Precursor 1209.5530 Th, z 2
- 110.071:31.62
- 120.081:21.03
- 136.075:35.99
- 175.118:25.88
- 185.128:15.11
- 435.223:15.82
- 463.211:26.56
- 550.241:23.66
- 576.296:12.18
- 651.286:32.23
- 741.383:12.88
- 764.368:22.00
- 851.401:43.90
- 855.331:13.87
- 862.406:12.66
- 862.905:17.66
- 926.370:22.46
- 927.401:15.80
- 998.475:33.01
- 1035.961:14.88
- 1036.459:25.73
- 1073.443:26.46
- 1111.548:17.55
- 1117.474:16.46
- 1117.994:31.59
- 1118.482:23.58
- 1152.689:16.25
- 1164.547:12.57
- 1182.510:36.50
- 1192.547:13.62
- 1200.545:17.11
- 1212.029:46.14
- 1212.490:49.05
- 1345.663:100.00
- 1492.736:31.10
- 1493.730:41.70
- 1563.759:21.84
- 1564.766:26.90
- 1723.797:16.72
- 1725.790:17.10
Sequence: ALYSMEC(+57.02)AFHPLFSLTSGAC(+57.02)R, probability 98%
PTMs: carbamidomethylation on C7 and carbamidomethylation on C20
Calculated mass: 2417.0966 Da
Intensity explained: 71%
Backbone bonds with an ion: 15 of 20
Protein: Ribosome quality control complex subunit TCF25 (TCF25, Q9BQ70)
Location: 312-332
Organism: Homo sapiens
Observed mass: 2417.091 Da
Annotation:
175.118 → y1+
463.211 → y4+
550.241 → y5+
651.286 → y6+
764.368 → y7+
851.401 → y8+
998.475 → y9+
1111.548 → y10+
1345.663 → y12+
1492.736 → y13+
1563.759 → y14+
1723.797 → y15+
862.406 → y15++
1035.961 → y18++
185.128 → b2+
435.223 → b4+
855.331 → b7+
926.370 → b8+
1073.443 → b9+
1200.545 → precursor-H2O++
110.071 → imm H
120.081 → imm F
136.075 → imm Y
862.905 → y15++ M+1
1036.459 → y18++ M+1
1493.730 → y13+ M+1
1564.766 → y14+ M+1

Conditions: Sample source (organism): Homo sapiens. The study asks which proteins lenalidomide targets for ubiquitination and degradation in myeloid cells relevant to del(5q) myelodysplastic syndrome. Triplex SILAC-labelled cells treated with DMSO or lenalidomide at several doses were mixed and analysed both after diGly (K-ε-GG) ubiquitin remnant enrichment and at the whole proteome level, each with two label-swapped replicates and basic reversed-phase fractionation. Cleaved with trypsin. The experiment used HCD for fragmentation.